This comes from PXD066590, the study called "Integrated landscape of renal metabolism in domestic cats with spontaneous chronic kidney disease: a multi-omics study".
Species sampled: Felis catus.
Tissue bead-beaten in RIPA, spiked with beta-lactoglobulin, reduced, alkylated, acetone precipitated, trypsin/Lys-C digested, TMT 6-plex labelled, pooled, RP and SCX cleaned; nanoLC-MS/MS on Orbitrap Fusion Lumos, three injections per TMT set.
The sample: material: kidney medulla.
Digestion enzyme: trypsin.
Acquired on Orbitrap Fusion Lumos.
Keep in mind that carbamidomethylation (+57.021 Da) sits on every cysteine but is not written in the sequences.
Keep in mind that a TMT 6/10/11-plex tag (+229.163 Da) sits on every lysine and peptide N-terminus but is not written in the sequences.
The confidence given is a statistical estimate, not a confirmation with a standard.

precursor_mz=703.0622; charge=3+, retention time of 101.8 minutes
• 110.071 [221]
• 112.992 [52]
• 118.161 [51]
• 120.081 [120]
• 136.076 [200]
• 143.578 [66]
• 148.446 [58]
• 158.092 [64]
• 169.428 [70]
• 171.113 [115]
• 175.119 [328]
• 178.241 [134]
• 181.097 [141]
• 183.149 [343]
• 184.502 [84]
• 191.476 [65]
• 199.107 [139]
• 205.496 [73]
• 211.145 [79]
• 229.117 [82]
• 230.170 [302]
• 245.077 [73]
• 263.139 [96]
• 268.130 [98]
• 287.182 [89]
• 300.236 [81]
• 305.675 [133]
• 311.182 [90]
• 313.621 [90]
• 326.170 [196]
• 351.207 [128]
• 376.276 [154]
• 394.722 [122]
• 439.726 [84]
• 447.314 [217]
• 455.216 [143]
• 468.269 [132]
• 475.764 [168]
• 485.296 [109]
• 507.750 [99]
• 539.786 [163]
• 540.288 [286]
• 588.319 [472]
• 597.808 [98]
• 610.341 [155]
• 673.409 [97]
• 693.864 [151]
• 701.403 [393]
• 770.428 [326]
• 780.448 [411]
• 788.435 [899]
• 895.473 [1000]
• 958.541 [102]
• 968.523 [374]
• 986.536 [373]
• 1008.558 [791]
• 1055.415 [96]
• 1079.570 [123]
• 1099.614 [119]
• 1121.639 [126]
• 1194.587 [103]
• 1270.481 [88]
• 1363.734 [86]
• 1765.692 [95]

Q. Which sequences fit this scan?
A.
1. EQTLSPTIIN(deam)GLHNIAR (confidence 99%)

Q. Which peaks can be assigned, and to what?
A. 895.47 (y8) | 788.44 (b5) | 1008.56 (y9) | 588.32 (b3) | 780.45 (y7) | 701.40 (b4) | 968.52 (b7-18) | 986.54 (b7) | 175.12 (y1) | 770.43 (b5-18) | 230.17 (cleaved tag) | 110.07 (Imm-H) | 610.34 (y5) | 181.10 (PT-18 internal) | 199.11 (PT internal) | 305.68 (y5^2+) | 1121.64 (y10) | 1099.61 (b8) | 171.11 (GL internal) | 958.54 (a7) | 673.41 (a4) | 439.73 (y8-17^2+) | 229.12 (IN(deam) internal) | 158.09 (y1-17)

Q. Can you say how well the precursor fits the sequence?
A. Error in ppm: +0.6 (calculated m/z 703.0618).

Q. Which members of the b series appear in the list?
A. b3, b4, b5, b7 and b8.